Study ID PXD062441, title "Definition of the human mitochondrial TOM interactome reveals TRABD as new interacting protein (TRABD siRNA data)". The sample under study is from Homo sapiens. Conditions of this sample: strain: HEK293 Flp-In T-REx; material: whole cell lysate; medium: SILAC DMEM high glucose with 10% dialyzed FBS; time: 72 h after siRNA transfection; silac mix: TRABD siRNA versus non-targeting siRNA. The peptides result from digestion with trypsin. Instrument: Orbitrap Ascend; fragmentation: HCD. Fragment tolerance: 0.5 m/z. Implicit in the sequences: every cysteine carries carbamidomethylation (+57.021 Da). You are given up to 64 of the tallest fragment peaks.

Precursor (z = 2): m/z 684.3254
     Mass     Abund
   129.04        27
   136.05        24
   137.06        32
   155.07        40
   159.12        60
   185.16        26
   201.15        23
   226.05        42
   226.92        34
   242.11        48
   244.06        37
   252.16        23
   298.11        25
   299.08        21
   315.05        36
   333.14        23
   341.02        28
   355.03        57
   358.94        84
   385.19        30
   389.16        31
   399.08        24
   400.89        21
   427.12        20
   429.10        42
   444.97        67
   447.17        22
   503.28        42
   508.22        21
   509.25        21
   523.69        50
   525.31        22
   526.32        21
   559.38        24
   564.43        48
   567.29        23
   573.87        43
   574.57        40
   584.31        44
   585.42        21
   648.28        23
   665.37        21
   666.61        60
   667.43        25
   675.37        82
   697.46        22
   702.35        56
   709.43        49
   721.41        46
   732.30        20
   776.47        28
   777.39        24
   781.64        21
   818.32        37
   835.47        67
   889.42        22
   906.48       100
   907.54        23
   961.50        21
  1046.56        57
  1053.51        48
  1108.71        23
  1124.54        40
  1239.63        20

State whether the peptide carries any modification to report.
Modified: yes (a heavy SILAC label on K12).

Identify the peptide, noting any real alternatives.
1. QDAFANFANFSK[Label:13C(6)15N(2)] 99%

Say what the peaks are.
137.06 is y1-H2O, 155.07 is y1, 226.05 is b2-H2O, 242.11 is y2, 244.06 is b2, 298.11 is b3-NH3, 315.05 is b3, 389.16 is y3, 503.28 is y4, 675.37 is precursor-H2O(2+), 721.41 is y6, 835.47 is y7, 889.42 is y8-NH3, 906.48 is y8, 907.54 is y8 isotope, 1053.51 is y9, 1124.54 is y10, 1239.63 is y11